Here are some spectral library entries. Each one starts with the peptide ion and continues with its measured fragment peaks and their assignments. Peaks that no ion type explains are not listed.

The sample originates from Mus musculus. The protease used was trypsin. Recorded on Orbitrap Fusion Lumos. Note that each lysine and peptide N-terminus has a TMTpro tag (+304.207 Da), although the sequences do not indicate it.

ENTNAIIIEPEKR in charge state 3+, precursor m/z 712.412
<pre>
* 175.119(86) y1
* 305.214(84) cleaved tag
* 406.263(19) a1
* 434.256(25) b1
* 649.345(23) b3
* 763.390(51) b4
* 816.491(22) y4-NH3
* 833.518(100) y4
* 834.427(75) b5
* 947.512(59) b6
* 962.558(38) y5
* 1075.643(56) y6
* 1188.728(43) y7
</pre>
Confidence: high

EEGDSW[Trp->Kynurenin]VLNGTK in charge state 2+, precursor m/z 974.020
<pre>
* 305.214(60) cleaved tag
* 434.257(66) b1
* 451.320(64) y1
* 552.368(22) y2
* 563.297(34) b2
* 609.390(64) y3
* 723.433(62) y4
* 735.348(97) b4
* 822.388(18) b5
* 836.514(48) y5
* 1012.453(100) b6
* 1083.526(27) a7
* 1111.520(76) b7
* 1212.683(19) y8
* 1224.604(46) b8
* 1338.651(19) b9
</pre>
Confidence: high

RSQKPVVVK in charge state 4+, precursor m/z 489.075
<pre>
* 305.214(39) cleaved tag
* 451.320(100) y1
* 548.347(14) b2
* 550.388(84) y2
* 649.457(65) y3
* 659.379(12) b3-NH3
* 676.406(21) b3
* 748.525(10) y4
* 845.576(47) y5
* 1080.714(54) a4
* 1091.682(76) b4-NH3
* 1108.709(26) b4
* 1276.833(41) a6
* 1287.803(26) b6-NH3
* 1304.829(37) b6
* 1375.902(32) a7
* 1403.897(52) b7
* 1474.974(13) a8
* 1502.966(33) b8
</pre>
Confidence: very high